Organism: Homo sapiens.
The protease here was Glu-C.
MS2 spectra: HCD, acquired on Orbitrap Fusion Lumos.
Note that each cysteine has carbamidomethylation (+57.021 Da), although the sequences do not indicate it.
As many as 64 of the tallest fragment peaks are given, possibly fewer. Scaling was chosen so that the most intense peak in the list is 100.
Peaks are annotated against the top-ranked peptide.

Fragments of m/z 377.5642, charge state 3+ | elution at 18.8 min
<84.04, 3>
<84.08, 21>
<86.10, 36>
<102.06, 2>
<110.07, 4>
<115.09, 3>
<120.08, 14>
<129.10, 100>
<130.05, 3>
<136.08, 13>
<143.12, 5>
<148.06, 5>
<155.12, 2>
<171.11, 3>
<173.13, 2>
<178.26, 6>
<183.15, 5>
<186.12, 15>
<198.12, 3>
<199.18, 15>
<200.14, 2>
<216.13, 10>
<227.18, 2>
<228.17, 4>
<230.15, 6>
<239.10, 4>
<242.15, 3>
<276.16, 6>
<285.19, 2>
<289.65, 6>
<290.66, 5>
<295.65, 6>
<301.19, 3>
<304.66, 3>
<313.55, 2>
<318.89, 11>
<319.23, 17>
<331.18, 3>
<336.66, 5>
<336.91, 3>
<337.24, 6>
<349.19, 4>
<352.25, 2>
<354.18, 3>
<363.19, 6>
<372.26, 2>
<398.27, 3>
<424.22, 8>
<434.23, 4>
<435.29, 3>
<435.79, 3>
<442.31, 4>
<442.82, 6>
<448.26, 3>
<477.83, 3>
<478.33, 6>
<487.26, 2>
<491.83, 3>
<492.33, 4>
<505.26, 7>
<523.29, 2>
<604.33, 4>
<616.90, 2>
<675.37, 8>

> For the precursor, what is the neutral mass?
1129.671 Da, obtained as 3 × (m/z − 1.00728).

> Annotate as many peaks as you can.
86.10 (imm L/I), 84.08 (imm K-NH3), 199.18 (a2+), 675.37 (y7+), 505.26 (y5+), 276.16 (y2+), 363.19 (y3+), 148.06 (y1+), 434.23 (y4+), 604.33 (y6+), 84.04 (imm E-H2O), 301.19 (internal TKA), 130.05 (y1-H2O+), 242.15 (internal AVA), 227.18 (b2+), 102.06 (imm E)

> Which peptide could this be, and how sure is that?
LITKAVAASKE - 99%

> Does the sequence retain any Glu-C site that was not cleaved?
Count: 0.

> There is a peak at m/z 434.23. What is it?
m/z 434.23 represents y4+, namely the last 4 residues (ASKE), charge 1+.